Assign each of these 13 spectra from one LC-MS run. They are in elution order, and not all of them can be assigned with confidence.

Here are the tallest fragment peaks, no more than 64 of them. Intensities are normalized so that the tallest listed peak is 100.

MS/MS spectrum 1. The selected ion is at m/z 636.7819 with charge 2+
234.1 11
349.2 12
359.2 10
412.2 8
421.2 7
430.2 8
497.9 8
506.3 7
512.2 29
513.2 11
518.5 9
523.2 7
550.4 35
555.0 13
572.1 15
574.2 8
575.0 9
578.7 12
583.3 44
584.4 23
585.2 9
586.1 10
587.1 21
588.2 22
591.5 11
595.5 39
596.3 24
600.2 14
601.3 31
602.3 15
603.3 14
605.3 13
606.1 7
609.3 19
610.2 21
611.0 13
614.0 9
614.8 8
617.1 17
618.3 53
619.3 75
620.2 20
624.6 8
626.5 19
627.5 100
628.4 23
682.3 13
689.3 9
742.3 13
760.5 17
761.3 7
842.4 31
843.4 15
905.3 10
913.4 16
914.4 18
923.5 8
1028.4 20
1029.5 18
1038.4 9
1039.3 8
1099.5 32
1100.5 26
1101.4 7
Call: TAADAC[Carbamidomethyl]VAYDSK with an M+1 precursor (confident)
Fragment assignments: 627.5 (precursor-H2O++), 583.3 (y5), 550.4 (y10++), 1099.5 (y10), 842.4 (y7), 512.2 (y4), 1100.5 (y10 M+1), 1028.4 (y9), 760.5 (b8), 913.4 (y8), 843.4 (y7 M+1), 742.3 (b8-H2O), 682.3 (y6), 349.2 (y3), 234.1 (y2), 513.2 (y4 M+1), 905.3 (b9-H2O), 359.2 (b4), 689.3 (b7), 1038.4 (b10), 923.5 (b9), 412.2 (b5-H2O), 430.2 (b5), 761.3 (b8 M+1)

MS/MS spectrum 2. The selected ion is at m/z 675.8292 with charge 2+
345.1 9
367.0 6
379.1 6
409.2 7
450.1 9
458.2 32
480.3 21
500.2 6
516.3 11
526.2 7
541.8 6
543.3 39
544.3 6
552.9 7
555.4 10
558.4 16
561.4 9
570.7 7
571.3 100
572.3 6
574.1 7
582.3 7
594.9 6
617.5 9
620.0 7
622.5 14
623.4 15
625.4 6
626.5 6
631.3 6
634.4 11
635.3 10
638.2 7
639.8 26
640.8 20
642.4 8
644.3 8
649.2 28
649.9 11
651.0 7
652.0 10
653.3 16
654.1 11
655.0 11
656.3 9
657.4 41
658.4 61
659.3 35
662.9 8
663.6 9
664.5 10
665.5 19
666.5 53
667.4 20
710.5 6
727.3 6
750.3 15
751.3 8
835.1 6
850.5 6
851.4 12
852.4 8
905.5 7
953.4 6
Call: FSYTTAYQNVR with an M+1 precursor (likely)
Fragment assignments: 666.5 (precursor-H2O++), 558.4 (y9++), 653.3 (b6-H2O), 750.3 (y6), 851.4 (y7), 516.3 (y4), 751.3 (y6 M+1), 582.3 (b5-H2O)

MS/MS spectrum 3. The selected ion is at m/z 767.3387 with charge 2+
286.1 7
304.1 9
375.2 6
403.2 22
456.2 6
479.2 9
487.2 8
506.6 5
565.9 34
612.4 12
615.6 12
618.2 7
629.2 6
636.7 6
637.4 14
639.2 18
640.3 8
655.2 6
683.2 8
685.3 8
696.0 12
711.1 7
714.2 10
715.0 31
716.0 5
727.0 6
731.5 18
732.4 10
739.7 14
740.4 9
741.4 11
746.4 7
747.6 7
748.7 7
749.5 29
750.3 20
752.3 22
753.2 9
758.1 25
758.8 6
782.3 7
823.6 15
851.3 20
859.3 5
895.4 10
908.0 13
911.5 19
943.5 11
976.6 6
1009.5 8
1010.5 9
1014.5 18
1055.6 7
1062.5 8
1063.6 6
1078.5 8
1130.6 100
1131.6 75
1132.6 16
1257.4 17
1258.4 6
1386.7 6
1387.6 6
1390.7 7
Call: YINEYVIC[Carbamidomethyl]N[Deamidated]GC[Carbamidomethyl]K (probable)
Fragment assignments: 752.3 (y6), 851.3 (y7), 639.2 (y5), 1014.5 (y8), 1257.4 (y10), 895.4 (b7), 479.2 (y4), 753.2 (y6 M+1), 640.3 (y5 M+1), 683.2 (b5), 782.3 (b6), 1055.6 (b8), 629.2 (y10++), 655.2 (a5), 1387.6 (b11), 1258.4 (y10 M+1)

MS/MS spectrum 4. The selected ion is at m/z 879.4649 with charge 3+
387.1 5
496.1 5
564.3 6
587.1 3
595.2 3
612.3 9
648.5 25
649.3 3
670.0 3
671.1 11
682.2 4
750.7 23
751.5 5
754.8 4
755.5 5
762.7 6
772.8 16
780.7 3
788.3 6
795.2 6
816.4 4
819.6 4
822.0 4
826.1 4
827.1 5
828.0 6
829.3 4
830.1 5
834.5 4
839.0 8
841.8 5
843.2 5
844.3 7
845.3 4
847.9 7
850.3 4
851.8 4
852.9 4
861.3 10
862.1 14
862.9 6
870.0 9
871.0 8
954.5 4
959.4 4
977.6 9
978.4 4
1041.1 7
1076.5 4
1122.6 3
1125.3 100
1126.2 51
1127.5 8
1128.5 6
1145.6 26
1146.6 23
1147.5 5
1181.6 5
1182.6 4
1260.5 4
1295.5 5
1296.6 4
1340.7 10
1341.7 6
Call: SADIPAPARPAPPVPAPAPEEETLNK with an M+1 precursor (probable)
Fragment assignments: 1125.3 (y22++), 648.5 (y12++), 750.7 (y22+++), 671.1 (b14++), 861.3 (b9-H2O), 1340.7 (b14), 870.0 (y17-H2O++), 612.3 (b13-H2O++), 839.0 (b18++), 1041.1 (y20++), 1341.7 (b14 M+1), 1295.5 (y12), 387.1 (b4), 1296.6 (y12 M+1), 1076.5 (y21++)

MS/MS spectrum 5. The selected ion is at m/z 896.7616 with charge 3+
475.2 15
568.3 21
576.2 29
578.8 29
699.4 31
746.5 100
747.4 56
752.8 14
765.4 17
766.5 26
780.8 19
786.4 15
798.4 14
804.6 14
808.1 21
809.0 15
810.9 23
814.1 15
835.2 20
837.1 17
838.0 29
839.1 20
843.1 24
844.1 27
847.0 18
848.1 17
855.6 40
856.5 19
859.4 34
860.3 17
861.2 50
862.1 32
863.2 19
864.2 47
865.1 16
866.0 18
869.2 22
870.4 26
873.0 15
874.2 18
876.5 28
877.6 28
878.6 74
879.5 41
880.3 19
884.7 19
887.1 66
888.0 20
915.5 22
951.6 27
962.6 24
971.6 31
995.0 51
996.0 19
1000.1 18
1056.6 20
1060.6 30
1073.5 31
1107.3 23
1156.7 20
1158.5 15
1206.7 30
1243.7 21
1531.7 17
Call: IEEPVMSESANEQSPEAIGLTEAQK with an M+1 precursor (confident)
Fragment assignments: 746.5 (y7), 887.1 (y17++), 747.4 (y7 M+1), 995.0 (y19++), 859.4 (y8), 971.6 (b18++), 1073.5 (b10), 699.4 (b6), 1060.6 (y20++), 578.8 (y11++), 576.2 (y5), 951.6 (y18++), 870.4 (b16-H2O++), 766.5 (b14++), 962.6 (b18-H2O++), 1107.3 (b21++), 915.5 (b8), 808.1 (y15++), 1243.7 (y12), 568.3 (b5), 1056.6 (b20++), 1156.7 (y11), 1000.1 (b19++), 860.3 (y8 M+1), 1531.7 (b14), 786.4 (b7), 1158.5 (y22++), 475.2 (y4)

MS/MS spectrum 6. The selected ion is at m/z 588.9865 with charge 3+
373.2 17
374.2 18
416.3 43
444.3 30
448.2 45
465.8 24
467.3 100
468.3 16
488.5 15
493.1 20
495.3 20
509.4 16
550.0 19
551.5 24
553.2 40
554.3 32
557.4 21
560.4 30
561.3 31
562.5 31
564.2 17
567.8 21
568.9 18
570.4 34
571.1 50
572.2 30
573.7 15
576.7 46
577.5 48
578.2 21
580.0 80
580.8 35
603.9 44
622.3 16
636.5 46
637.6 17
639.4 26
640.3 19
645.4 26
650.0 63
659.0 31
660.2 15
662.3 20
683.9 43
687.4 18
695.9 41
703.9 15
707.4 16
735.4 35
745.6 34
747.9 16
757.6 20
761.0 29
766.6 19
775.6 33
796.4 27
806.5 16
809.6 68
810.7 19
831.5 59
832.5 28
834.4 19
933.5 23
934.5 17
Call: SGHNLDPLVWSALVQK with an M+1 precursor (confident)
Fragment assignments: 467.3 (b9++), 809.6 (b15++), 831.5 (y7), 571.1 (y10++), 603.9 (b11++), 695.9 (b13++), 745.6 (b14++), 560.4 (b10++), 832.5 (y7 M+1), 639.4 (b12++), 645.4 (y6), 465.8 (y8++), 933.5 (b9), 834.4 (b8), 374.2 (y3), 934.5 (b9 M+1), 509.4 (b5)

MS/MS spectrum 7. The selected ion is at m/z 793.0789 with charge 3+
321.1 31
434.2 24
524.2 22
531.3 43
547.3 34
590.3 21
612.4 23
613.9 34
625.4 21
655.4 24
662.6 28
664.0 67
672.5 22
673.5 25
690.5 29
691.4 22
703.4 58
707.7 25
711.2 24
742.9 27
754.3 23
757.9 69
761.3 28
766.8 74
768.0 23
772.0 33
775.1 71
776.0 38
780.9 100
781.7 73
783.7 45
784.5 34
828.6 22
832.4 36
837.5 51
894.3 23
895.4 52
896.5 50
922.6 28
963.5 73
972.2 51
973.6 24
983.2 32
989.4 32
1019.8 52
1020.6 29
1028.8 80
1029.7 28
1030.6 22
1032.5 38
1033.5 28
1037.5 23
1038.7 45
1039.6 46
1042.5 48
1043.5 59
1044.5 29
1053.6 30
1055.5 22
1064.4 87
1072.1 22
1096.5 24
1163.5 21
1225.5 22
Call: DAIIFTHSPAGSFNNTGLVISSK with an M+1 precursor (probable)
Fragment assignments: 1028.8 (b20++), 703.4 (y7), 972.2 (b19++), 837.5 (b16++), 1032.5 (y10), 321.1 (y3), 1053.6 (b10), 662.6 (y13++), 922.6 (b18++), 1033.5 (y10 M+1), 655.4 (y19+++), 434.2 (y4), 973.6 (y19-H2O++), 1072.1 (b21++), 828.6 (b16-H2O++), 590.3 (y11++ or b12-H2O++)

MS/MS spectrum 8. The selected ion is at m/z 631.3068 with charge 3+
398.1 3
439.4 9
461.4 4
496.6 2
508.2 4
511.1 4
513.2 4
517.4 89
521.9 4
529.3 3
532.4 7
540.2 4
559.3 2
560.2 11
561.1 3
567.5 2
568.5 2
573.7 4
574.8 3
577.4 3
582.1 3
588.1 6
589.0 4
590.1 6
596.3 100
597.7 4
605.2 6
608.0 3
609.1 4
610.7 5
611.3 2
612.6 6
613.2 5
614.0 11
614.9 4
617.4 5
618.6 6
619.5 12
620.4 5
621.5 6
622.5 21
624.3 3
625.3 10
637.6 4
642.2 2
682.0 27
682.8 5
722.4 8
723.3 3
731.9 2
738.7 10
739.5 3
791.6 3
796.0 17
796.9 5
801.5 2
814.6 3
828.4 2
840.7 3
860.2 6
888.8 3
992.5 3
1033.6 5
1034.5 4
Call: N[Deamidated]GQDLIWADYGPHYIK with an M+1 precursor (probable)
Fragment assignments: 682.0 (y11++), 796.0 (y13++), 560.2 (y4), 738.7 (y12++), 439.4 (y7++), 561.1 (y4 M+1), 529.3 (b5), 992.5 (y8), 828.4 (b7)

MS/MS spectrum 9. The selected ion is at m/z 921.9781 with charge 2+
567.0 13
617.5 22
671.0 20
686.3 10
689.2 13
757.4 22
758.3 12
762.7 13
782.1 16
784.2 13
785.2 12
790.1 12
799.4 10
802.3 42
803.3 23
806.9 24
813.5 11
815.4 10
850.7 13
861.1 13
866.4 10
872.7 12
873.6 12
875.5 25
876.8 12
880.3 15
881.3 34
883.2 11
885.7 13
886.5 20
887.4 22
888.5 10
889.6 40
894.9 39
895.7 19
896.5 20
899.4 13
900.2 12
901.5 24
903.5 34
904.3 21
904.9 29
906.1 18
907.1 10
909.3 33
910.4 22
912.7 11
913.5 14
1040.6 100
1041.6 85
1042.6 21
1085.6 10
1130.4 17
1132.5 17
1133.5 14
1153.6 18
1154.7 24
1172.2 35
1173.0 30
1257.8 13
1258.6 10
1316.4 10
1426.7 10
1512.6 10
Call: VEDESELPSVAVAVLER with an M+1 precursor (likely)
Fragment assignments: 1040.6 (y10), 802.3 (b7), 881.3 (b8-H2O), 803.3 (b7 M+1), 757.4 (y7), 1153.6 (y11), 899.4 (b8), 784.2 (b7-H2O), 689.2 (b6), 758.3 (y7 M+1), 912.7 (precursor-H2O++), 1085.6 (b10), 686.3 (y6)

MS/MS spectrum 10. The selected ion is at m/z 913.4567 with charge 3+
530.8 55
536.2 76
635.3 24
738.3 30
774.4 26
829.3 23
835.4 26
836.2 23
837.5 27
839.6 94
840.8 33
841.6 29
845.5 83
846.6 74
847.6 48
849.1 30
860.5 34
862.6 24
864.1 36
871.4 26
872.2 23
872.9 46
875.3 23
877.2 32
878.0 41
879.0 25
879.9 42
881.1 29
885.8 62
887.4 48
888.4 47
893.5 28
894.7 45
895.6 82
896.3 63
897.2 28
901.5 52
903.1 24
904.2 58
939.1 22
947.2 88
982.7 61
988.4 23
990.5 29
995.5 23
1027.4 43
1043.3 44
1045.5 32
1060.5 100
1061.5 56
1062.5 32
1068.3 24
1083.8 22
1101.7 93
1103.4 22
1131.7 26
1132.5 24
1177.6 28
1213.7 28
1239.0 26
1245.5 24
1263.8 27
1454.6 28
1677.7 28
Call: VIVYEGLASIDC[Carbamidomethyl]TANAPQSLVSGMNK with an M+1 precursor (probable)
Fragment assignments: 1060.5 (y10), 839.6 (b16++), 1101.7 (b21++), 947.2 (y18++), 845.5 (b8), 536.2 (y5), 982.7 (y19++), 1061.5 (y10 M+1), 530.8 (y10++), 1043.3 (b20-H2O++), 1045.5 (b10), 1213.7 (y23++), 1677.7 (b16), 1131.7 (y11), 774.4 (b7), 835.4 (y8), 1239.0 (b24++), 635.3 (y6), 1245.5 (y12), 995.5 (b19++)

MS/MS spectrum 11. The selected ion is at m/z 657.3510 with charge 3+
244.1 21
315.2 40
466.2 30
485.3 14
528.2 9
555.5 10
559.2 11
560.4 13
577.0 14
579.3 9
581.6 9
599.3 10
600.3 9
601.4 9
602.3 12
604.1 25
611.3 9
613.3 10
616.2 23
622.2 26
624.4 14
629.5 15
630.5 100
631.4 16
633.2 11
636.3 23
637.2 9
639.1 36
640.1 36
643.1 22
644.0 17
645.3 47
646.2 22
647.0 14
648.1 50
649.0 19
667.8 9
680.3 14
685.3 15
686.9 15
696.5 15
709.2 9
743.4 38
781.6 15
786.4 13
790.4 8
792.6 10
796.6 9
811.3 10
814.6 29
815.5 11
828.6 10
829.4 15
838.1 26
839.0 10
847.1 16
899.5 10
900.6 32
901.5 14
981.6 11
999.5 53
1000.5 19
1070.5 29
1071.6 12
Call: LYIGLSGLASDAQTLYQR with an M+1 precursor (probable) / ATPEAATADAAVQTARLANK (unlikely)
Fragment assignments under the best match: 645.3 (b13++), 743.4 (b15-H2O++), 466.2 (y3), 847.1 (y16++), 577.0 (y10++), 680.3 (y5), 560.4 (b5), 581.6 (b12++), 579.3 (y4), 790.4 (y15++ or y6-H2O)

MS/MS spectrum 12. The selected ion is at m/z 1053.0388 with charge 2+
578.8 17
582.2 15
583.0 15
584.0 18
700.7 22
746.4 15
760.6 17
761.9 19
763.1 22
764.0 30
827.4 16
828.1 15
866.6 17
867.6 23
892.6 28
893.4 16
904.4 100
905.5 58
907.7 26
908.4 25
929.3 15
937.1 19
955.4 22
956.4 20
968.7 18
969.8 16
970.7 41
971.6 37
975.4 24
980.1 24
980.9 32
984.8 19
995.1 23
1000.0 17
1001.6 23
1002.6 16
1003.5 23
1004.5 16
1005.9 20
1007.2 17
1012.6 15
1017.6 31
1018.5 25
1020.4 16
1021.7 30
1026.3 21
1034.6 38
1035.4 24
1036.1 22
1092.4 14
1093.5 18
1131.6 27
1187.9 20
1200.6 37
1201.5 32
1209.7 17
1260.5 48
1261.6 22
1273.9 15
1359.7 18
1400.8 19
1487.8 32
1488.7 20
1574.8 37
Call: M[Oxidation]LNEIGAVENIPDFIEGVK with an M+1 precursor (likely)
Fragment assignments: 904.4 (y8), 905.5 (y8 M+1), 1260.5 (y11), 1200.6 (b11), 1487.8 (y14), 1201.5 (b11 M+1), 1017.6 (y9), 1131.6 (y10), 1018.5 (y9 M+1), 1261.6 (y11 M+1), 955.4 (b9-H2O), 1488.7 (y14 M+1), 1359.7 (y12), 827.4 (b8-NH3)

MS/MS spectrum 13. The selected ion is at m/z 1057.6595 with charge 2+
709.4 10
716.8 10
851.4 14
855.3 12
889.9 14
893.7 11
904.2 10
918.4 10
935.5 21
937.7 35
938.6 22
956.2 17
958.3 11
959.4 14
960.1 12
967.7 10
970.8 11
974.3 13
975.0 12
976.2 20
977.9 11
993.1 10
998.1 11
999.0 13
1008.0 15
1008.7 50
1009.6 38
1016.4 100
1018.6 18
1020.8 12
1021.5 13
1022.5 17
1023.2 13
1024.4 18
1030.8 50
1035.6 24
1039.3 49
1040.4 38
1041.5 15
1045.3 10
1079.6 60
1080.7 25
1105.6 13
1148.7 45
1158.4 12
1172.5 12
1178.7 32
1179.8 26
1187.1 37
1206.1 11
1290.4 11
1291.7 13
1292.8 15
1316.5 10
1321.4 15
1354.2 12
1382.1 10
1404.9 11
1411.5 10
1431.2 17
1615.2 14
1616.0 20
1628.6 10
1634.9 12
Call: LAGQEPLLLVAAPLLALLAAR with an M+1 precursor (likely)
Fragment assignments: 1079.6 (y11), 1008.7 (y10), 1009.6 (y10 M+1), 937.7 (y9), 1178.7 (y12), 1179.8 (y12 M+1), 1080.7 (y11 M+1), 938.6 (y9 M+1), 935.5 (b9), 1615.2 (y16), 1105.6 (b11), 1291.7 (y13), 1404.9 (y14), 918.4 (b9-NH3), 709.4 (b7)

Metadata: The digest was prepared with trypsin. Fragmented by CID. The fragment scans are low resolution (about ±0.5 m/z).